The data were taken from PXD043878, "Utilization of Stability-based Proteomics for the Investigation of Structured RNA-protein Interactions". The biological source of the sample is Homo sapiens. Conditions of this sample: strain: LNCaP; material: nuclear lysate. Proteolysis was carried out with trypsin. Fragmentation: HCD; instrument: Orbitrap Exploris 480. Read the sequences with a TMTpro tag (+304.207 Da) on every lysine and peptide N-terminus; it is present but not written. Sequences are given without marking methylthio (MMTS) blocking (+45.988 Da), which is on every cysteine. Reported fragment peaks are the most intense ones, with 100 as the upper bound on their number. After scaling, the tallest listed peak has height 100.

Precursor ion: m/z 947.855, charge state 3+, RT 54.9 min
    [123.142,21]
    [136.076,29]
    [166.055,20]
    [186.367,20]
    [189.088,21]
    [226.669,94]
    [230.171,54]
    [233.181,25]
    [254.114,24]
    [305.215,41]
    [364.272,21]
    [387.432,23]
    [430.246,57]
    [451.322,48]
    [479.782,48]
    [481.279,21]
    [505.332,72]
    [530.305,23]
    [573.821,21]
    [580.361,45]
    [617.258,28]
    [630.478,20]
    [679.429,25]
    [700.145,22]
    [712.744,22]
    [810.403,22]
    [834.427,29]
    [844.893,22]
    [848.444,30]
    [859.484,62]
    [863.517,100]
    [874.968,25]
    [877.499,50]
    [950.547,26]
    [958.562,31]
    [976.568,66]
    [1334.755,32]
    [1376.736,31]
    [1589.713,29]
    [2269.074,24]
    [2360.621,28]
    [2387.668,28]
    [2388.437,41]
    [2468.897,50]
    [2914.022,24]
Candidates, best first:
1. SLPSSTVTSETLPSSLSPSVEK [90%]
Elemental formula: C111[13C]14H211N25[15N]4O44 | Matched intensity: 39% | Protein: Disks large homolog 1 (DLG1, Q12959) | Location: 86-107 | Species: Homo sapiens | Observed mass: 2840.543 Da | Specificity: one end was not made by the enzyme
Peak identities: 305.215 whole tag; 451.322 y1; 505.332 b2; 580.361 y2; 679.429 y3; 859.484 b6-H2O; 863.517 y5; 877.499 b6; 950.547 y6; 958.562 b7-H2O; 976.568 b7; 1334.755 y10; 1376.736 b11-H2O